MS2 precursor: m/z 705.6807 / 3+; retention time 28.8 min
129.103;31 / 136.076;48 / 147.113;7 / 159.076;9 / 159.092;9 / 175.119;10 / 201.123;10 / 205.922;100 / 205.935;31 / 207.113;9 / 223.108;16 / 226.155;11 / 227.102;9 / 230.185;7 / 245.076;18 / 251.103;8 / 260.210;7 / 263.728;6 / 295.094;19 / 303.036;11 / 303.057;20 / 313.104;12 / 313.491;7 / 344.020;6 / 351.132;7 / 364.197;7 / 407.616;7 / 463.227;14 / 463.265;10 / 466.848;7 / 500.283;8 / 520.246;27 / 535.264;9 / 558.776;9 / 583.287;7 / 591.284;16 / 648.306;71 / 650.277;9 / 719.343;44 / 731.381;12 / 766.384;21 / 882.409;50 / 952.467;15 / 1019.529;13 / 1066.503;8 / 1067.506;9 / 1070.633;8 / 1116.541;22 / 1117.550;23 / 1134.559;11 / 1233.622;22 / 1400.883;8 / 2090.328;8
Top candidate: SYGARPVSSAASVYAGAGGSGSR 99%
Modifications: none
Formula: C88H139N29O32
Precursor mass error: +2.9 ppm
Bond coverage: 11 of 22
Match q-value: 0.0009
From protein: Keratin, type I cytoskeletal 18 (KRT18, P05783)
Position in protein: 23-45
Protein's organism: Homo sapiens
Specificity: one end was not made by the enzyme
Order not shown by the fragments: S1-Y2, G3-R5, P6-V7, S8-S12, G19-S22
Peak assignments: 136.076 [Imm-Y] | 159.076 [int. SA] | 175.119 [y1] | 223.108 [a2] | 251.103 [b2] | 463.227 [y5] | 520.246 [y6] | 535.264 [b5] | 558.776 [b12-H2O++] | 591.284 [y7] | 648.306 [y8] | 719.343 [y9] | 731.381 [b7] | 882.409 [y10] | 1116.541 [b12-H2O] | 1117.550 [b12-H2O 13C] | 1134.559 [b12] | 1233.622 [b13]

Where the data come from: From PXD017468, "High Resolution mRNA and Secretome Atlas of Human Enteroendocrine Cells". The sample was sourced from Homo sapiens. Sample conditions: material: organoid conditioned medium; treatment: forskolin; dose: 10 µM; time: 24 h secretion after 5 days differentiation; extract: 10 kDa filtrate, endogenous peptides. Proteolysis: trypsin. The fragmentation method was HCD, and the measurements were made on Q Exactive HF.